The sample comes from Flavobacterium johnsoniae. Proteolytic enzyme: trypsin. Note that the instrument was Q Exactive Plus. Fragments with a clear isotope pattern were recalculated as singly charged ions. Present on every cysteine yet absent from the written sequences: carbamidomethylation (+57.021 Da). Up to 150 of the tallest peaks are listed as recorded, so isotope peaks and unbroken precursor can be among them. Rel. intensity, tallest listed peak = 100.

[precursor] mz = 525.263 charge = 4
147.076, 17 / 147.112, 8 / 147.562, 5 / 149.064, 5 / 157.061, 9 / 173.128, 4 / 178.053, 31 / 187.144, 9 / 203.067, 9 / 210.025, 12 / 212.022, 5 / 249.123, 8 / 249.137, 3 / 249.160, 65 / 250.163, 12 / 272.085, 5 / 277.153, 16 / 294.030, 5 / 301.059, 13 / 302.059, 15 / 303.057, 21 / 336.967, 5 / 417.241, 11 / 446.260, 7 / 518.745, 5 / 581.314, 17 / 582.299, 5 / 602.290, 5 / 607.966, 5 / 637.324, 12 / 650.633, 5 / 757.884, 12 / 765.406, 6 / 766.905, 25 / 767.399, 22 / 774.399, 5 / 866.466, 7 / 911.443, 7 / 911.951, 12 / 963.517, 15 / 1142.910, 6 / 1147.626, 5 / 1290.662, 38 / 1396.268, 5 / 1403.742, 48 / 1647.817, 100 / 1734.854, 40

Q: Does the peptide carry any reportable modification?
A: No, none.

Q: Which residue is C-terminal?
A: K (lysine).

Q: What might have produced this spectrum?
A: YLSSDELEGRDTGTKGIEK (99%)

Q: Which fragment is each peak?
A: 147.112: y1, 446.260: y4, 417.241: y8++, 581.314: y11++, 1290.662: y12, 1403.742: y13, 766.905: y14++, 1647.817: y15, 1734.854: y16, 911.443: y17++, 607.966: y17+++, 277.153: b2, 911.951: b17++, 637.324: y12-NH3++, 757.884: y14-H2O++, 249.160: a2, 203.067: int SD, 250.163: a2 isotope, 767.399: y14++ isotope

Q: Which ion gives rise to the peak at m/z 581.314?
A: The ion at m/z 581.314 is y11++, corresponding to the last 11 residues (GRDTGTKGIEK), charge 2+.

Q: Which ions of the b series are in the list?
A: b2 and b17.